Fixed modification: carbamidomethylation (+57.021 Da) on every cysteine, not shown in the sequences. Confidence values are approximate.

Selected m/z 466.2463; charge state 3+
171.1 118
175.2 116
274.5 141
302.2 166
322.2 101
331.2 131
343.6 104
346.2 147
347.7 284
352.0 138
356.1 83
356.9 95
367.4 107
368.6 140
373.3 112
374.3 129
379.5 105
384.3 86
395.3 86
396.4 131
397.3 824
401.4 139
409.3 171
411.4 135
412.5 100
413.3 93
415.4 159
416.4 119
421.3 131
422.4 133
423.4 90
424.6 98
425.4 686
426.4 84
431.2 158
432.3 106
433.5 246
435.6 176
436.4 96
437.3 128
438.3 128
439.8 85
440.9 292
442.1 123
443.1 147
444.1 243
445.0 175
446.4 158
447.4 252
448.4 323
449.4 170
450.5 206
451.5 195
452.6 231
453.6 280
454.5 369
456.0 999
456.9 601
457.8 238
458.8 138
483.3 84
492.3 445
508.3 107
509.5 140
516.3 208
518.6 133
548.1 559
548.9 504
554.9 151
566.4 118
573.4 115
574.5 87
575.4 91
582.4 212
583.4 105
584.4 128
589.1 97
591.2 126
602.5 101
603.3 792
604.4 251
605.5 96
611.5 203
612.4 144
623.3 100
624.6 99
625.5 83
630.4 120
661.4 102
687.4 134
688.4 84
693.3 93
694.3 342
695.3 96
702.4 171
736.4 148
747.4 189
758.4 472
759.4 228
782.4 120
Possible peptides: {"SKYPFLLSN(+0.98)GNR": "90%"}
Formula: C63H97N17O19
Precursor error: +1.7 ppm
Intensity explained: 11%
Backbone bonds with an ion: 6 of 11
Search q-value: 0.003
Observed mass: 1395.717 Da
Matched peaks:
175.2 → y(1)
346.2 → y(3)
548.1 → y(5)
661.4 → y(6)
331.2 → y(6) 2+
623.3 → b(5)
736.4 → b(6)
425.4 → b(7) 2+
554.9 → b(10) 2+

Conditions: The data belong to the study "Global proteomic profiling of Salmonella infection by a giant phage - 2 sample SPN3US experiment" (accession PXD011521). Digestion was done with trypsin. Instrument | LTQ Orbitrap Velos. Fragments were measured at unit resolution, so match them within 0.5 m/z.